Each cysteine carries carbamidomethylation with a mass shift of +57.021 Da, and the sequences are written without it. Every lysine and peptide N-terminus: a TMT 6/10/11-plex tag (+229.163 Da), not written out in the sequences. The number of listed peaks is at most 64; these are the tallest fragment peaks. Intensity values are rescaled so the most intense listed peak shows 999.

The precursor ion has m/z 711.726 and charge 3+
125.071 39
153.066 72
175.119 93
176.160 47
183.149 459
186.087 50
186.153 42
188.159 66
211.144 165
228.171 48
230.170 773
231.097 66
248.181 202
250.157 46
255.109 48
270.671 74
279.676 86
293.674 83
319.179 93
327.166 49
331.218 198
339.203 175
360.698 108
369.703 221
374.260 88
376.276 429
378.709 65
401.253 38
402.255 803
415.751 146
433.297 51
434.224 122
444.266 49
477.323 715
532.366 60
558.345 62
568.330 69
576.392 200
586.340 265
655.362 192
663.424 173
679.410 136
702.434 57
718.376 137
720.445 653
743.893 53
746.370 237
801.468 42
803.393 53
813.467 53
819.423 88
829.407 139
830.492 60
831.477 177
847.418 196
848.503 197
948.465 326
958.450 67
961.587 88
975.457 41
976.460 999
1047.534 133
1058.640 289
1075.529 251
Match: TAPSCTEVPLQGSVTK (prob. 99%)
Monoisotopic mass: 2132.1553 Da; Explained intensity: 79%; Source protein: RING-type E3 ubiquitin transferase (Mkrn1, A0A0G2QC40); Species: Rattus norvegicus; Precursor neutral mass: 2132.156 Da; Order not shown by the fragments: P3-S4
Assigned peaks: 183.149 (int PL-CO), 186.087 (int QG), 211.144 (int PL), 230.170 (intact tag), 231.097 (int TE), 331.218 (b1+), 339.203 (int PLQ), 374.260 (a2+), 376.276 (y1+), 402.255 (b2+), 415.751 (y6-H2O++), 477.323 (y2+), 558.345 (a4+), 568.330 (b4-H2O+), 576.392 (y3+), 586.340 (b4+), 663.424 (y4+), 702.434 (y5-H2O+), 718.376 (a5+), 720.445 (y5+), 746.370 (b5+), 819.423 (a6+), 829.407 (b6-H2O+), 830.492 (y6-H2O+), 831.477 (y6-NH3+), 847.418 (b6+), 848.503 (y6+), 948.465 (a7+), 958.450 (b7-H2O+), 961.587 (y7+), 976.460 (b7+), 1047.534 (a8+), 1058.640 (y8+), 1075.529 (b8+)

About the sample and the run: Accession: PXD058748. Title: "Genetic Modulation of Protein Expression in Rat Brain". The sample under study is from Rattus norvegicus. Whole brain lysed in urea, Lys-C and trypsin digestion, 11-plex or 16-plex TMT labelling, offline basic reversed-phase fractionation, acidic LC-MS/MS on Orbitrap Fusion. Recorded for this sample: material: whole brain. The sample was digested using trypsin. Instrument = Orbitrap Fusion; fragmentation = HCD.